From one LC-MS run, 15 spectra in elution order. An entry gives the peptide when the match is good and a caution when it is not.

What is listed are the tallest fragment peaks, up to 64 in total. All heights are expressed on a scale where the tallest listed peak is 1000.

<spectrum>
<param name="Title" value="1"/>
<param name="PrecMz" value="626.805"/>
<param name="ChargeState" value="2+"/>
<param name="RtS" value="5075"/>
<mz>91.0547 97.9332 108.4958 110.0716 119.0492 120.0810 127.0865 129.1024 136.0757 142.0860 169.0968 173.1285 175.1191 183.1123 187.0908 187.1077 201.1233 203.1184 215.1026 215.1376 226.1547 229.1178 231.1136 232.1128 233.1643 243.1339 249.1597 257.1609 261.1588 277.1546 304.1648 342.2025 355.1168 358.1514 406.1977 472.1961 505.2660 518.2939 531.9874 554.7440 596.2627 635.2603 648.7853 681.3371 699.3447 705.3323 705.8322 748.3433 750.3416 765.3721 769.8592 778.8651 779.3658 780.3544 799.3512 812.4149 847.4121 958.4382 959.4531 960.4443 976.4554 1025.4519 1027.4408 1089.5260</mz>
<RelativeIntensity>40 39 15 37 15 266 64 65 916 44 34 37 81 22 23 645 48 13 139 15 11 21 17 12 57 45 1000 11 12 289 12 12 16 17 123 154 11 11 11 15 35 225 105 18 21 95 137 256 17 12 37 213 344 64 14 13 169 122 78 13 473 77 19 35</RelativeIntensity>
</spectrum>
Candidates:
  YIEVLYH(cam)C(cam)V 0.75
Assigned peaks:
110.0716	Imm-H
136.0757	Imm-Y
201.1233	int EV-28
215.1376	int IE-28
229.1178	int EV
243.1339	int IE
249.1597	a2
277.1546	b2
342.2025	int IEV
355.1168	int H(cam)C(cam)
358.1514	int YH(cam)
406.1977	b3
472.1961	y3
505.2660	b4
635.2603	y4
748.3433	y5
847.4121	y6
958.4382	y7-18
976.4554	y7

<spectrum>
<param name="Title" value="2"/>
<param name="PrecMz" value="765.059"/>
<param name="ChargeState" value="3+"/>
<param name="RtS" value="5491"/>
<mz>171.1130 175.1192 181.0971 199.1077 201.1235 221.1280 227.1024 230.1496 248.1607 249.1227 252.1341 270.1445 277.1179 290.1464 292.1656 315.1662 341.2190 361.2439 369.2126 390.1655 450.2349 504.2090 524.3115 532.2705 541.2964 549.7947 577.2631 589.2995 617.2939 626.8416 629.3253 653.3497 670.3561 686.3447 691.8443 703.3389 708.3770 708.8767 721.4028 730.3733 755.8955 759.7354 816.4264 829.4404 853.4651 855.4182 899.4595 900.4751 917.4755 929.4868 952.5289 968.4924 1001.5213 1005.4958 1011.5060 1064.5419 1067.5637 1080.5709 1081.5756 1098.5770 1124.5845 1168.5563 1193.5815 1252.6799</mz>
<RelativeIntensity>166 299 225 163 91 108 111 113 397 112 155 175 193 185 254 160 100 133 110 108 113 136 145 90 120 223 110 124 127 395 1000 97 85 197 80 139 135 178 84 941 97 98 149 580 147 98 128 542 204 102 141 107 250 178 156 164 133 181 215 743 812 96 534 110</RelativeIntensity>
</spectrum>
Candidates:
  KAPEYNLTFEPTAVTPIEDR isolated at M+2 0.99
Elemental formula: C103H159N25O34 | Theoretical neutral mass: 2290.1481 Da | Explained intensity: 65%
Assigned peaks:
171.1130	int AV
175.1192	y1
181.0971	int PT-18
199.1077	int PT
201.1235	int VT
221.1280	int TF-28
227.1024	int PE
249.1227	int TF
252.1341	int PTA-18
270.1445	int PTA
277.1179	int FE
290.1464	y2
315.1662	y5(2+)
369.2126	int PTAV
390.1655	int PEY
450.2349	b8-18(2+)
504.2090	int PEYN
532.2705	y4
549.7947	y10(2+)
589.2995	b5
617.2939	int PEYNL
629.3253	y5
703.3389	b6
730.3733	y6
816.4264	b7
829.4404	y7
899.4595	b8-18
900.4751	y8
917.4755	b8
1001.5213	y9
1064.5419	b9
1080.5709	y10-18
1081.5756	y10-18 isotope
1098.5770	y10
1193.5815	b10

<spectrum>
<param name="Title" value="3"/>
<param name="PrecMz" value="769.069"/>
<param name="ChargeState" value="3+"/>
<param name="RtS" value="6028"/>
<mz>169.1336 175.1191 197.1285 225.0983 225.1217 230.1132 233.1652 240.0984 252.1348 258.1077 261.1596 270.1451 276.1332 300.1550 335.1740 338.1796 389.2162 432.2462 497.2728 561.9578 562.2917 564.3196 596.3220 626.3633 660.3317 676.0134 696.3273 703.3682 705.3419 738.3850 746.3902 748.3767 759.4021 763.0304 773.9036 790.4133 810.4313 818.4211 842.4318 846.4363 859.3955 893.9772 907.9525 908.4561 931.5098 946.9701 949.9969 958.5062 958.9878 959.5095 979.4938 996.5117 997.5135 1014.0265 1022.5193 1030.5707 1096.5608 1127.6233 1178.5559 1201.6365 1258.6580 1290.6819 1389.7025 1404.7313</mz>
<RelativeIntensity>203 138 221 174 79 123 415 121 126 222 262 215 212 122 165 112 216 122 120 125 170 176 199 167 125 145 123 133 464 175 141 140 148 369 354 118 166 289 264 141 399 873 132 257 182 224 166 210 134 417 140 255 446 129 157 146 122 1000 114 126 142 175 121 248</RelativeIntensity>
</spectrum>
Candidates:
  LFQEPATINYPFEKGPLSPR isolated at M+1 0.65
  LFQ(deam)EPATINYPFEKGPLSPR 0.15
Assigned peaks, assuming the first:
175.1191	y1
230.1132	int QE-28
233.1652	a2
240.0984	int QE-18
252.1348	int PAT-18
258.1077	int QE
261.1596	b2
270.1451	int PAT
276.1332	int FQ
389.2162	b3
497.2728	int PATIN
564.3196	y10(2+)
626.3633	y6
660.3317	int PATINY
759.4021	y13(2+)
893.9772	y16(2+)
907.9525	b16-18(2+)
908.4561	b16-17(2+)
949.9969	y17-17(2+)
958.5062	y17(2+)
996.5117	b9-18
997.5135	b9-18 isotope
1014.0265	y18-17(2+)
1022.5193	y18(2+)
1030.5707	y9
1127.6233	y10
1290.6819	y11
1404.7313	y12

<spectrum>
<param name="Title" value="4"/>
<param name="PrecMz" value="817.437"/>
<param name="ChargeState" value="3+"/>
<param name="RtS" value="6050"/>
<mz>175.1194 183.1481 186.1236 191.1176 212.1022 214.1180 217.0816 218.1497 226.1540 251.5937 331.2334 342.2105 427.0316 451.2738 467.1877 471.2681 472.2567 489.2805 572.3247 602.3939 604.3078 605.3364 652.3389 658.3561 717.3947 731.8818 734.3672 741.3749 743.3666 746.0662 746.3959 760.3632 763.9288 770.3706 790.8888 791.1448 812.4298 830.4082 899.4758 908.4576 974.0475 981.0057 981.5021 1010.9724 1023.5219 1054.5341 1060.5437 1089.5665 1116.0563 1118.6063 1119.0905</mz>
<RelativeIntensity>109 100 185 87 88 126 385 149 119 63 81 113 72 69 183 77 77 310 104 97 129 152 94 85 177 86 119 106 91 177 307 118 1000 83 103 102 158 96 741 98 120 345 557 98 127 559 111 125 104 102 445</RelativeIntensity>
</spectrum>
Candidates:
  NVKFYPLGLC(cam)DAIRNEEVLAK isolated at M+1 0.90
Elemental formula: C110H177N29O32S | Theoretical neutral mass: 2448.2835 Da | Explained intensity: 43%
Assigned peaks:
186.1236	a2
214.1180	b2
218.1497	y2
331.2334	y3
342.2105	b3
471.2681	b4-18
472.2567	b4-17
489.2805	b4
652.3389	b5
746.0662	y19(3+)
746.3959	b13(2+)
899.4758	y16(2+)
981.0057	y17(2+)
981.5021	y17(2+) isotope
1054.5341	y18(2+)
1118.6063	y19(2+)

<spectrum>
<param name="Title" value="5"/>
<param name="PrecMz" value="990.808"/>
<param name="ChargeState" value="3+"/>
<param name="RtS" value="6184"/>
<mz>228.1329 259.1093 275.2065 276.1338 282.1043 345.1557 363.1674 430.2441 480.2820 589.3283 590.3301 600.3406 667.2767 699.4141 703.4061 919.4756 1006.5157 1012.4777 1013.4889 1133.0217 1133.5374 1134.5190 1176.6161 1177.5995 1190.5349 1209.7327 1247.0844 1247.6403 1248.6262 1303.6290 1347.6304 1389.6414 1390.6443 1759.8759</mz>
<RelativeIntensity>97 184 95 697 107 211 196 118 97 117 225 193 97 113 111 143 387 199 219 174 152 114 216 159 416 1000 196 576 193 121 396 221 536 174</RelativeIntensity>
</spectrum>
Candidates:
  FQSLLDDQTNSEDDIAGLSSEISNNKK isolated at M+2 0.90
Elemental formula: C123H198N34O51 | Theoretical neutral mass: 2967.3945 Da | Explained intensity: 49%
Assigned peaks:
259.1093	b2-17
275.2065	y2
276.1338	b2
345.1557	b3-18
363.1674	b3
589.3283	b5
590.3301	y5
703.4061	y6
919.4756	y8
1006.5157	y9
1133.0217	y21(2+)
1176.6161	y11
1190.5349	y22(2+)
1247.0844	y23(2+)
1247.6403	y12
1303.6290	y24(2+)

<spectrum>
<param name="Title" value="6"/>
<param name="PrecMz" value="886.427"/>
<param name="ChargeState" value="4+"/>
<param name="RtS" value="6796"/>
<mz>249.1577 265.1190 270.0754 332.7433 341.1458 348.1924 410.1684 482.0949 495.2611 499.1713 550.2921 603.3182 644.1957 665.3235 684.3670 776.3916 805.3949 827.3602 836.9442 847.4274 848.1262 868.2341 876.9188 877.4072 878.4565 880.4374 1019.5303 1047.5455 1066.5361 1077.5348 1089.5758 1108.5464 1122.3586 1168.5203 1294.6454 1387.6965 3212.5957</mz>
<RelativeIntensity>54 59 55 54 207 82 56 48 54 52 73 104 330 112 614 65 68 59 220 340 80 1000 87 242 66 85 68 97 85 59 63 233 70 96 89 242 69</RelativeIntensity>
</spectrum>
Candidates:
  AIYLSGWQVAADNNEAGQTYPDQSLYPANSAPK isolated at M+3 0.55
Assigned peaks:
341.1458	int PDQ
348.1924	b3
684.3670	y7
847.4274	y8
1047.5455	y10
1089.5758	b10
1387.6965	y13

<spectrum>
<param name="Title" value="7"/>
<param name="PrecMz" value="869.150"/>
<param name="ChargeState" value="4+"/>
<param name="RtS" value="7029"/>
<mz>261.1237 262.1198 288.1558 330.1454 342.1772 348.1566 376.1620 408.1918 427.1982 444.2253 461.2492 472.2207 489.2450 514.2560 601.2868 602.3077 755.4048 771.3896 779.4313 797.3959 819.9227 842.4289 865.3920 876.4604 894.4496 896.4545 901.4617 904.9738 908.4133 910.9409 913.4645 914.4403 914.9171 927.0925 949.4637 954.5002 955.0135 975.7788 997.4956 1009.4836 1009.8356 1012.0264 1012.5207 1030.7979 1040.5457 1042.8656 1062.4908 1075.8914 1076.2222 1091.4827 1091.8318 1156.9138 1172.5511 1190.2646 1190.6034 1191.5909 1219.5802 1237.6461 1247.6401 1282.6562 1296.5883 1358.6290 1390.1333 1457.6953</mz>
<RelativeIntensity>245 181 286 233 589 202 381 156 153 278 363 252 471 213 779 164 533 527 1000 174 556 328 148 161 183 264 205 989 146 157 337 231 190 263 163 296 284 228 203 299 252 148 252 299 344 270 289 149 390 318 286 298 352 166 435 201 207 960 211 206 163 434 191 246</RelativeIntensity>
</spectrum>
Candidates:
  SLSPYFWYSDHVGN(deam)PHQVWYDDPSSLTFK 0.30
  SLSPYFWYSDHVGNPHQ(deam)VWYDDPSSLTFK 0.30
  SLSPYFWYSDHVGNPHQVWYDDPSSLTFK isolated at M+1 0.25
Assigned peaks, assuming the first:
288.1558	b3
779.4313	y7
894.4496	y8
927.0925	y23(3+)
1009.4836	y9
1091.8318	y27(3+)
1172.5511	y10
1358.6290	y11
1390.1333	y23(2+)
1457.6953	y12

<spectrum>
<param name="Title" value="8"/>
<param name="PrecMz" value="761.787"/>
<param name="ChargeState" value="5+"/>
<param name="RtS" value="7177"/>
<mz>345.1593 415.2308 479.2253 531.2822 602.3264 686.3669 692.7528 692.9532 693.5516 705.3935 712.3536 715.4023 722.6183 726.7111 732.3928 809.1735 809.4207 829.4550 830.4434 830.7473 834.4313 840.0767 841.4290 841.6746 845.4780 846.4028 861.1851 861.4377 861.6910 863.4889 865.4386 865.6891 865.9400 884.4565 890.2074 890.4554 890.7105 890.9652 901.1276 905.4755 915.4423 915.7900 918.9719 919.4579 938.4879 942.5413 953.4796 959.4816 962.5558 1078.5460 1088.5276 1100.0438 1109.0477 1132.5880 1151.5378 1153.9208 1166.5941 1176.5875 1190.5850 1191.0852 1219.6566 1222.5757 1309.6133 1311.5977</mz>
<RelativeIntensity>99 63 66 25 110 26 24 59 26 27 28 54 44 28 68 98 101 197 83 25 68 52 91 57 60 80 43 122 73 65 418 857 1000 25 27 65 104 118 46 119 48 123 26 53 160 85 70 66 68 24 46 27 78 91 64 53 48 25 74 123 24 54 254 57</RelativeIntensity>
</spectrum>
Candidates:
  MNVPESFLPRNMNANLRMQFLGYHLNIAEVGAR isolated at M+2 0.35
  MNVPESFLPRN(deam)MNANLRMQFLGYHLNIAEVGAR isolated at M+1 0.10
  MNVPESFLPRNMN(deam)ANLRMQFLGYHLNIAEVGAR isolated at M+1 0.10
  MNVPESFLPRNMNAN(deam)LRMQFLGYHLNIAEVGAR isolated at M+1 0.05
Assigned peaks, assuming the first:
345.1593	b3
415.2308	y8(2+)
602.3264	y6
715.4023	y7
829.4550	y8
942.5413	y9

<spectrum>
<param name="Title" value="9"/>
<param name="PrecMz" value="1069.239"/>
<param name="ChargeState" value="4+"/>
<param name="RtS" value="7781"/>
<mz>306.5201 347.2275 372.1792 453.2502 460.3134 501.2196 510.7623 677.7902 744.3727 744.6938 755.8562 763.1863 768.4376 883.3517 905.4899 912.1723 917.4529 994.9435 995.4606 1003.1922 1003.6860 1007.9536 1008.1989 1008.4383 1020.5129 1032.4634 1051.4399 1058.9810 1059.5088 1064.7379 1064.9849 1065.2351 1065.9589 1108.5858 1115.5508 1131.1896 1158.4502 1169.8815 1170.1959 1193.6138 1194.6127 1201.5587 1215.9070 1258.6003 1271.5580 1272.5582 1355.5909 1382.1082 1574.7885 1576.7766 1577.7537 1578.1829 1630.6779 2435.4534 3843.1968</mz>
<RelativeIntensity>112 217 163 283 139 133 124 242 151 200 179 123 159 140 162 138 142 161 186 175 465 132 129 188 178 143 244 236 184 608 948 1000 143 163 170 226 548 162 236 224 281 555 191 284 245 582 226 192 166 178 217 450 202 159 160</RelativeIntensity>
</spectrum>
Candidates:
  (carb)-SELEEHDFELTEEQLGDLKESFDEFDVDHNGHITVK 0.30
Assigned peaks:
347.2275	y3
453.2502	y8(2+)
460.3134	y4
501.2196	int ELEE
510.7623	y9(2+)
755.8562	y13(2+)
768.4376	y7
883.3517	b7
905.4899	y8
994.9435	y17(2+)
1020.5129	y9
1058.9810	y18(2+)
1064.7379	precursor-18(4+)
1064.9849	precursor-17(4+)
1065.2351	precursor-17(4+) isotope
1115.5508	y19(2+)
1131.1896	y29(3+)
1201.5587	y21(2+)
1272.5582	b10
1355.5909	b11-18
1578.1829	b26(2+)

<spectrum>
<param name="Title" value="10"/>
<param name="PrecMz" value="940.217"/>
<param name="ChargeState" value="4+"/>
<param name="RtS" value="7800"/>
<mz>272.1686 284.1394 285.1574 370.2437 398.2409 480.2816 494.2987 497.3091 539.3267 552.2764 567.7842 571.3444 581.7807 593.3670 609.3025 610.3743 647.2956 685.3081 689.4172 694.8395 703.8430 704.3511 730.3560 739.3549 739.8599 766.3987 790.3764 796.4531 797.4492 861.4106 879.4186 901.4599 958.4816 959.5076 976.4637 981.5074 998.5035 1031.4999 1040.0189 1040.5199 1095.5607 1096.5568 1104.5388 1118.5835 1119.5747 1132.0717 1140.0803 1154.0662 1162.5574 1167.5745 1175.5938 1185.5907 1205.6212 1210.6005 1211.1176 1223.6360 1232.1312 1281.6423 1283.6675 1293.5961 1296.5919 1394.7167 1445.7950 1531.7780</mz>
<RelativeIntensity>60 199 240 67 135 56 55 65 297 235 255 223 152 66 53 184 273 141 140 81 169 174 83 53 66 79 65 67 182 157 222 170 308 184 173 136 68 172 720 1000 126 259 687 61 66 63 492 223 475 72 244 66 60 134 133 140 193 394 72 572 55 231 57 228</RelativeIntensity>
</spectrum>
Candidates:
  SVDIHPTEPWMLASLYNGNVHIWNYESQTLIK isolated at M+2 0.99
Elemental formula: C172H255N43O50S | Theoretical neutral mass: 3754.8454 Da | Explained intensity: 71%
Assigned peaks:
284.1394	int PW
552.2764	b5
581.7807	b10(2+)
647.2956	b11(2+)
689.4172	y6
694.8395	b12-18(2+)
703.8430	b12(2+)
704.3511	b12(2+) isotope
730.3560	b13-18(2+)
739.3549	b13(2+)
739.8599	b13(2+) isotope
766.3987	y12(2+)
861.4106	b8-18
879.4186	b8
901.4599	y15(2+)
958.4816	y16(2+)
976.4637	b9
981.5074	y8
1031.4999	y17-17(2+)
1040.0189	y17(2+)
1040.5199	y17(2+) isotope
1095.5607	y9
1096.5568	y18(2+)
1104.5388	b20-17(2+)
1140.0803	y19(2+)
1162.5574	b10
1175.5938	y20(2+)
1223.6360	y31(3+)
1232.1312	y21(2+)
1281.6423	y10
1293.5961	b11
1394.7167	y11
1531.7780	y12

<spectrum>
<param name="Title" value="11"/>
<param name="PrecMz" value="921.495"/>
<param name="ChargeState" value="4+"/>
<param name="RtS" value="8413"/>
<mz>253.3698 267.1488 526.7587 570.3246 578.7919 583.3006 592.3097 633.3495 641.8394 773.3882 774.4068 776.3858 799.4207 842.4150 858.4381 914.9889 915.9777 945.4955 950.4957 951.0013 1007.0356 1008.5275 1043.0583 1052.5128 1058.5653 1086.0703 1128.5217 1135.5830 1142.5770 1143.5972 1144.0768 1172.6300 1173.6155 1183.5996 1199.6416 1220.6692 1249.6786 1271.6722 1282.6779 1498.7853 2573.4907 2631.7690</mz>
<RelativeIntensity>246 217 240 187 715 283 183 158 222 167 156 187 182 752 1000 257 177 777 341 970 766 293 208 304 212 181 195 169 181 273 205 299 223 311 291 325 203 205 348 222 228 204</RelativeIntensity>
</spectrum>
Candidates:
  VFTIHENQTLVINSALAIGC(cam)NLVNIGAGDLAEGKK isolated at M+3 0.85
Elemental formula: C161H267N45O51S | Theoretical neutral mass: 3678.9403 Da | Explained intensity: 57%
Assigned peaks:
526.7587	b9-18(2+)
583.3006	b10-18(2+)
592.3097	b10(2+)
641.8394	b11(2+)
799.4207	y8-18
858.4381	y17(2+)
914.9889	y18(2+)
945.4955	y10
950.4957	y19(2+)
951.0013	y19(2+) isotope
1007.0356	y20(2+)
1052.5128	b9-18
1058.5653	y11
1086.0703	y22(2+)
1172.6300	y12
1183.5996	b10
1199.6416	y24(2+)
1271.6722	y13
1282.6779	b11
1498.7853	y15

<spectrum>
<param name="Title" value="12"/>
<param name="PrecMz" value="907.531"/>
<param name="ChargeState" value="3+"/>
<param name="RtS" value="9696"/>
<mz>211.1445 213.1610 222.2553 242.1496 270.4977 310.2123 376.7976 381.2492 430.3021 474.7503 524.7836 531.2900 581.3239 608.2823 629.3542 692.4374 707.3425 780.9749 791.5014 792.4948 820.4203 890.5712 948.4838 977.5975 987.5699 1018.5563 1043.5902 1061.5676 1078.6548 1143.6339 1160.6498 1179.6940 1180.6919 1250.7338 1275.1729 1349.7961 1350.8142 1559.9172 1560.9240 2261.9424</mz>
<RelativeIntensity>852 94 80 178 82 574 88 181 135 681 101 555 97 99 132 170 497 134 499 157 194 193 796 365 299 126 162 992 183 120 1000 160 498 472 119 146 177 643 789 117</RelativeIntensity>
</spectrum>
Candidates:
  LDHNQVLQLVPLVATTSVVVYALVK isolated at M+1 0.99
Elemental formula: C126H211N31O35 | Theoretical neutral mass: 2718.5684 Da | Explained intensity: 87%
Assigned peaks:
211.1445	int PL
213.1610	int VL
242.1496	int LQ
310.2123	int LVP
381.2492	int PLVA
430.3021	y4
474.7503	b8(2+)
531.2900	b9(2+)
608.2823	b5
629.3542	b11(2+)
692.4374	y6
707.3425	b6
791.5014	y7
820.4203	b7
890.5712	y8
948.4838	b8
977.5975	y9
1061.5676	b9
1078.6548	y10
1143.6339	b10-17
1160.6498	b10
1179.6940	y11
1180.6919	y11 isotope
1250.7338	y12
1349.7961	y13
1559.9172	y15
1560.9240	y15 isotope

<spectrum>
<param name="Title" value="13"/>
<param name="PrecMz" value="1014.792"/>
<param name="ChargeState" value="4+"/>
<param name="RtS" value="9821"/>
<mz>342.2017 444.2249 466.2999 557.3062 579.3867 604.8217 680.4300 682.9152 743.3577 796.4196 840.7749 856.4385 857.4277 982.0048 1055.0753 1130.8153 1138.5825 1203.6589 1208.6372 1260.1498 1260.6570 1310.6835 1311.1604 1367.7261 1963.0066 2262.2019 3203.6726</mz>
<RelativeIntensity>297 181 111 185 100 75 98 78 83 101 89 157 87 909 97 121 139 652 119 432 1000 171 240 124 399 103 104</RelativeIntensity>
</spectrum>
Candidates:
  DLLQASDIPLAAIITPFAQ(deam)IPAEEGYLPIVNHGASGPVR isolated at M+1 0.80
  DLLQASDIPLAAIITPFAQIPAEEGYLPIVNHGASGPVR isolated at M+2 0.10
Assigned peaks, assuming the first:
342.2017	b3
466.2999	int PLAAI
579.3867	int PLAAII
743.3577	b7
840.7749	y24(3+)
856.4385	b8
982.0048	y19(2+)
1138.5825	y22(2+)
1203.6589	y12
1208.6372	b12
1260.6570	y24(2+)
1311.1604	y25(2+)
1367.7261	y26(2+)
1963.0066	y19

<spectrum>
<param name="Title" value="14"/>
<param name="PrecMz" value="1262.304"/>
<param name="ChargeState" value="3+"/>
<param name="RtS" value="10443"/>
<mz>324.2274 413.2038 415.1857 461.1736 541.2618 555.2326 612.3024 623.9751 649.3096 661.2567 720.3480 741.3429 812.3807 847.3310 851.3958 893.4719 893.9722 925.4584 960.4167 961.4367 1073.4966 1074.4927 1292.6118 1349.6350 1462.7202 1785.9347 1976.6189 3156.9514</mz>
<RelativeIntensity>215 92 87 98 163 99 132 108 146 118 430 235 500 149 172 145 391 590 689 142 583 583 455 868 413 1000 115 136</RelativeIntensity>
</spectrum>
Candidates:
  AVEDMDWLLPTDVQAEAIPLILGGGDVLMAAETGSGK isolated at M+2 0.90
Elemental formula: C166H268N40O56S2 | Theoretical neutral mass: 3781.8794 Da | Explained intensity: 77%
Assigned peaks:
324.2274	int LLP
413.2038	int PTDV
415.1857	b4
541.2618	int PTDVQ
612.3024	int PTDVQA
649.3096	y7
661.2567	b6
720.3480	y8
847.3310	b7
851.3958	y9
893.4719	y19(2+)
893.9722	y19(2+) isotope
960.4167	b8
1073.4966	b9
1074.4927	b9 isotope
1292.6118	y14
1349.6350	y15
1462.7202	y16
1785.9347	y19

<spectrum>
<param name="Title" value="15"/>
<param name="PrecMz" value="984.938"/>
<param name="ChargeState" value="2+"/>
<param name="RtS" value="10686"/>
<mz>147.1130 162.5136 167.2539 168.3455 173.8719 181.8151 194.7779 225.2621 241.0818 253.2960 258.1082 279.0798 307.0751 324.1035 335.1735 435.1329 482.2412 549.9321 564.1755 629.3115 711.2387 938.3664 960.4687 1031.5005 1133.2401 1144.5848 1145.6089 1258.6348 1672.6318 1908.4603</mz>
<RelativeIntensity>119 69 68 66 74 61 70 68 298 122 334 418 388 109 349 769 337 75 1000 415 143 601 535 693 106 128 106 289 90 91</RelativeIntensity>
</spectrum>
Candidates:
  C(pyrocam)YQEFNLASMLFFGMK 0.75
Assigned peaks:
147.1130	y1
258.1082	int QE
279.0798	a2
307.0751	b2
335.1735	y3
435.1329	b3
482.2412	y4
564.1755	b4
629.3115	y5
711.2387	b5
938.3664	b7
960.4687	y8
1031.5005	y9
1144.5848	y10
1258.6348	y11

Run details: The sample was sourced from Nematostella vectensis. The protease here was trypsin. How were the spectra acquired? On Q Exactive, using HCD.